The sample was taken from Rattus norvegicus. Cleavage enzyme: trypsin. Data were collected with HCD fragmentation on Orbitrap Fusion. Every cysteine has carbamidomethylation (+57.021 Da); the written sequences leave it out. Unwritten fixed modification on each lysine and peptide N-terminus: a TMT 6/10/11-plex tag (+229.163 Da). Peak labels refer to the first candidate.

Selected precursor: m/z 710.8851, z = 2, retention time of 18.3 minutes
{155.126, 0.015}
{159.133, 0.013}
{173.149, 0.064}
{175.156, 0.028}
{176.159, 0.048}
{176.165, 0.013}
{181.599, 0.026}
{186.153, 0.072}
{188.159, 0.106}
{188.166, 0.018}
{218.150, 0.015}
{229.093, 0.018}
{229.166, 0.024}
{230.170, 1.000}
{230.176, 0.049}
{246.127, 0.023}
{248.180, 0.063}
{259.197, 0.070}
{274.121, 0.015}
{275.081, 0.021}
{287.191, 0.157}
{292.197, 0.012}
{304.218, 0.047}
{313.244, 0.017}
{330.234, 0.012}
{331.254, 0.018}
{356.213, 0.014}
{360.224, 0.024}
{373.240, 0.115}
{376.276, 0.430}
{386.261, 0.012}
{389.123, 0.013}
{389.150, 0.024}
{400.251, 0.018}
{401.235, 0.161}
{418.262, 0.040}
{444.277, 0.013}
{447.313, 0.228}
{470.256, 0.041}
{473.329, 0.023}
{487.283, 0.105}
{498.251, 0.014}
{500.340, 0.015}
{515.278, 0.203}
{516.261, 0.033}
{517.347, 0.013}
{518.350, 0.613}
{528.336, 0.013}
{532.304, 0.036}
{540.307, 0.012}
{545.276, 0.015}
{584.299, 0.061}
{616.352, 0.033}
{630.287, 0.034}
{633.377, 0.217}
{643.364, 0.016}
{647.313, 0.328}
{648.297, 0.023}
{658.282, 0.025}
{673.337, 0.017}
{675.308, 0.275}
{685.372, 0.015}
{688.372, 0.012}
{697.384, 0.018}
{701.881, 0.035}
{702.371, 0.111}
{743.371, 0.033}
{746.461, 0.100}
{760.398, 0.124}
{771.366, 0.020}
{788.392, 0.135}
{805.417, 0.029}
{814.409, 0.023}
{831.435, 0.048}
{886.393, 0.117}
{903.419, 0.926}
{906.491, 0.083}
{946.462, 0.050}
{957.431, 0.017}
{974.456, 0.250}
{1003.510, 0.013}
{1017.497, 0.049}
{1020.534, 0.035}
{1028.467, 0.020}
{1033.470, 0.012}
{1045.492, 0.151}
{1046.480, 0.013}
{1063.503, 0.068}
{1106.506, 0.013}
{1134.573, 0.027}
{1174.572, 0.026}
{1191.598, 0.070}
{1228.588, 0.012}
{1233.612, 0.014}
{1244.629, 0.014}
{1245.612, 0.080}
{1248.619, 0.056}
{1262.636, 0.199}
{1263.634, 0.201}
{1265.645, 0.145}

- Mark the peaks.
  [(376.28, "y1 +K"), (447.31, "y2 +A"), (518.35, "y3 +A"), (633.38, "y4 +D"), (746.46, "y5 +L"), (906.49, "y6 +C"), (1020.53, "y7 +N"), (1134.57, "y8 +N"), (287.19, "b1 +G"), (401.24, "b2 +N"), (515.28, "b3 +N"), (675.31, "b4 +C"), (788.39, "b5 +L"), (903.42, "b6 +D"), (974.46, "b7 +A"), (1045.49, "b8 +A"), (500.34, "y3-H2O"), (616.35, "y4-NH3"), (1003.51, "y7-NH3"), (498.25, "b3-NH3"), (658.28, "b4-NH3"), (771.37, "b5-NH3"), (886.39, "b6-NH3"), (957.43, "b7-NH3"), (1028.47, "b8-NH3"), (259.20, "a1"), (373.24, "a2"), (487.28, "a3"), (647.31, "a4"), (760.40, "a5"), (946.46, "a7"), (1017.50, "a8"), (701.88, "prec-H2O++"), (702.37, "prec-NH3++"), (229.09, "int(NN)"), (246.13, "int(CL-CO)"), (274.12, "int(CL)"), (275.08, "int(NC)"), (389.12, "int(NNC)"), (389.15, "int(CLD)"), (230.17, "intact tag")]

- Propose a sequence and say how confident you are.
  GNNCLDAAK
P(correct): 99%

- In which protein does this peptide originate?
  GDNF family receptor alpha-1 (Gfra1, Q62997), residues 151 to 159.